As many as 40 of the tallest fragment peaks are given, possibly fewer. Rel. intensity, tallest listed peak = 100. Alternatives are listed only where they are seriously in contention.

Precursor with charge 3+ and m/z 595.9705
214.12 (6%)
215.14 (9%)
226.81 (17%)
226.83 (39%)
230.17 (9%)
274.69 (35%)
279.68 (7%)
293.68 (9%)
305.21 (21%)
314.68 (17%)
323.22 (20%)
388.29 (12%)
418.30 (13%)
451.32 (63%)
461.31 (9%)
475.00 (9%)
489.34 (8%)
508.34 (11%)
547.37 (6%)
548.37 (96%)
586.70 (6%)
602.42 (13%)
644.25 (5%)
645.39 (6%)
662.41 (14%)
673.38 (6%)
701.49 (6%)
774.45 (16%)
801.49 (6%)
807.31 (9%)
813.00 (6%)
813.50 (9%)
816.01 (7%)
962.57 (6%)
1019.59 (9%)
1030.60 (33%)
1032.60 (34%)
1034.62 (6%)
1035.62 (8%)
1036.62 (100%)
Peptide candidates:
  LENGDDYFAVNPK[TMTpro] - 85%
Formula: C74[13C]7H121N17[15N]2O26
Theoretical neutral mass: 1784.8906 Da
Error: -0.5 ppm
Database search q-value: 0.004
Order not fixed by the main ion series: L1-D6, F8-V10
Ions assigned: 451.32 [y1] | 548.37 [y2] | 274.69 [y2^2] | 662.41 [y3] | 644.25 [b6] | 807.31 [b7] | 645.39 [y3-NH3] | 962.57 [y6-NH3] | 215.14 [a2] | 305.21 [tag ion]

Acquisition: Protease for the digest: trypsin. Acquisition instrument: Orbitrap Fusion Lumos.